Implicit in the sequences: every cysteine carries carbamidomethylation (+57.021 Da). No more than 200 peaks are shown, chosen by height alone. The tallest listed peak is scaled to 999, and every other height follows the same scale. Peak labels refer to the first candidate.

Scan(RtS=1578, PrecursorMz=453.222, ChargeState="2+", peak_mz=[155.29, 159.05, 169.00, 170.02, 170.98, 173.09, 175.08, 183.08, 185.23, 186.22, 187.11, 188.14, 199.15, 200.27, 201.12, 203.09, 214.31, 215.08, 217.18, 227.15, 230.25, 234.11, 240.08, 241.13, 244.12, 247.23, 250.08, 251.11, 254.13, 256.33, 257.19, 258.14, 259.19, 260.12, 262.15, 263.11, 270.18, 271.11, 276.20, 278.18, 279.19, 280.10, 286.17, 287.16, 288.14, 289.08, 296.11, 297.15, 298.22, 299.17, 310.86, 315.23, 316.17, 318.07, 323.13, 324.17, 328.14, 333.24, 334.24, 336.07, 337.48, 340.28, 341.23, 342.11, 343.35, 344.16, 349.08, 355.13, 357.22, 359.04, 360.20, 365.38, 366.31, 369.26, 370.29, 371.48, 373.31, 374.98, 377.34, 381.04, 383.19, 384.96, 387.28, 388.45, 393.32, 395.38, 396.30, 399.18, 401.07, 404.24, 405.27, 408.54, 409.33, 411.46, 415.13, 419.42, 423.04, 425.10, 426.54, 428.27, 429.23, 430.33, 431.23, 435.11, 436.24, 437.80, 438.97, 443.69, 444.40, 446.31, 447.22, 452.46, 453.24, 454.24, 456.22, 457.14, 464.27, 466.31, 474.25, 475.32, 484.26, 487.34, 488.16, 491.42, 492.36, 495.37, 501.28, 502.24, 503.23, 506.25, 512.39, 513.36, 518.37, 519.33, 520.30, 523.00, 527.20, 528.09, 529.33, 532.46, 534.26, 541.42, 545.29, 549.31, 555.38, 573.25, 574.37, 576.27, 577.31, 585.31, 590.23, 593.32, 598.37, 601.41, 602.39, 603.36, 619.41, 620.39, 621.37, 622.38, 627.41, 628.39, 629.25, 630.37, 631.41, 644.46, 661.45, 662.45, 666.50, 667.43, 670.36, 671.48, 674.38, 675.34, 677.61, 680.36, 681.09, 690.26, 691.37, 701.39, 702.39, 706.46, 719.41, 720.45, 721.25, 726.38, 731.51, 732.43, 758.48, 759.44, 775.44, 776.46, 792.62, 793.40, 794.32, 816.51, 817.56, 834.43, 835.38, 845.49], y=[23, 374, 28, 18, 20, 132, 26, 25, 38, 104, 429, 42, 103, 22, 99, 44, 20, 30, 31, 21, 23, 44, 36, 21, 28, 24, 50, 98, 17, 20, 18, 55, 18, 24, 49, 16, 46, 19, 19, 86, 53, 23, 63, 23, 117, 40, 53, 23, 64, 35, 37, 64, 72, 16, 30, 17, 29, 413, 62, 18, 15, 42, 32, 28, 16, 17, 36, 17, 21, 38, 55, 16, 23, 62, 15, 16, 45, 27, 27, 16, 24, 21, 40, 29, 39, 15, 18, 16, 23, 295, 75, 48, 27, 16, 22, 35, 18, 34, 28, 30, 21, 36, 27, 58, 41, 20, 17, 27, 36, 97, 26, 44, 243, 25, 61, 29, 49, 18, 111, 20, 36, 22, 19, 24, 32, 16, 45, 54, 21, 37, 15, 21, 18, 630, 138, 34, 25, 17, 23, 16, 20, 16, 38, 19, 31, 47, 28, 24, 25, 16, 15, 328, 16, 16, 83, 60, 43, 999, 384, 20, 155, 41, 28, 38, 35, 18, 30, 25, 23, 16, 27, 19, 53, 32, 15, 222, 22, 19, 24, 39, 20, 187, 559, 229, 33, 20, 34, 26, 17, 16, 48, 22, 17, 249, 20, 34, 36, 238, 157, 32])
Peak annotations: 187.11 b2; 258.14 a3; 286.17 b3; 333.24 y2; 369.26 b4-H2O; 370.29 b4-H2O isotope; 404.24 y3; 405.27 y3 isotope; 474.25 a5; 484.26 b5-H2O; 519.33 y4; 520.30 y4 isotope; 573.25 b6; 602.39 y5-H2O; 620.39 y5; 621.37 y5 isotope; 719.41 y6; 720.45 y6 isotope; 834.43 y7; 835.38 y7 isotope
ID: ADVTN[Deamidated]AWK (confidence 0.95)
Mods: deamidation on N5; Theoretical neutral mass: 904.4290 Da; Intensity explained: 41%; Cleavages seen: 6 of 7; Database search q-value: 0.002; Observed mass: 904.429 Da

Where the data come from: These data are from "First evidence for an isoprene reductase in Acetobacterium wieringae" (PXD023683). Conditions of this sample: organism: enrichment culture (Acetobacterium wieringae and Comamonas sp.); material: cells; medium: H2/bicarbonate minimal medium; treatment: isoprene; time: 10 days. The peptides result from digestion with trypsin. Peptides were fragmented with HCD and the spectra were recorded on Orbitrap Fusion Lumos. Fragments were measured at unit resolution, so match them within 0.5 m/z.